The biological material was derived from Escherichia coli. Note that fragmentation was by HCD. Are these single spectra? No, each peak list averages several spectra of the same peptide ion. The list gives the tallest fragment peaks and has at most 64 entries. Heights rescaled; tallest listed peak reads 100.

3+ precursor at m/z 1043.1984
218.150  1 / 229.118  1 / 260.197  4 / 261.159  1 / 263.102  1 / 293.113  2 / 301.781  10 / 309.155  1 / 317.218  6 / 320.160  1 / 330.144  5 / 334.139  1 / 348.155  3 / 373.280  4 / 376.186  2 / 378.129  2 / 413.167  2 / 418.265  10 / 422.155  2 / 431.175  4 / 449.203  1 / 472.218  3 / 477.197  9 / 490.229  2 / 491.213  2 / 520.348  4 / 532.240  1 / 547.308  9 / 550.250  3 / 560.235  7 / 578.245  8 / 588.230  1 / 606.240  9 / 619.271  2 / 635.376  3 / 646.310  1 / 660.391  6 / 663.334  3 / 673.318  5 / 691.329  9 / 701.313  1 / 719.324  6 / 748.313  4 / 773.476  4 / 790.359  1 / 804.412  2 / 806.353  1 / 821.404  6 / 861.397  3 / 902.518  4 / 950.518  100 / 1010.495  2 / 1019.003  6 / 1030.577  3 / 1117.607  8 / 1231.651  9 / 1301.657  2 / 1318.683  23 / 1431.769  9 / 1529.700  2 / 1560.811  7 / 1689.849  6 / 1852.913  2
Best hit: ERWAIHRAAPSYEELSNSQELLETGIK
Estimated probability: 0.99
Not ruled out: n/a
Explained intensity: 42%
Cleavages seen: 16 of 26
Protein: ATP synthase subunit beta (atpD, P0ABB4)
Organism: Escherichia coli
Annotation: 1318.68 y_12 | 418.27 y_4 | 1431.77 y_13 | 477.20 int. PSYE | 606.24 int. PSYEE | 1231.65 y_11 | 547.31 y_5 | 1117.61 y_10 | 1560.81 y_14 | 1689.85 y_15 | 660.39 y_6 | 719.32 int. PSYEEL | 1019.00 y_18^2 | 317.22 y_3 | 330.14 int. NSQ | 260.20 y_2 | 773.48 y_7 | 902.52 y_8 | 1030.58 y_9 | 348.16 int. PSY | 1301.66 y_12-17 | 422.16 int. YEE | 1010.50 y_18-17^2 | 1852.91 y_16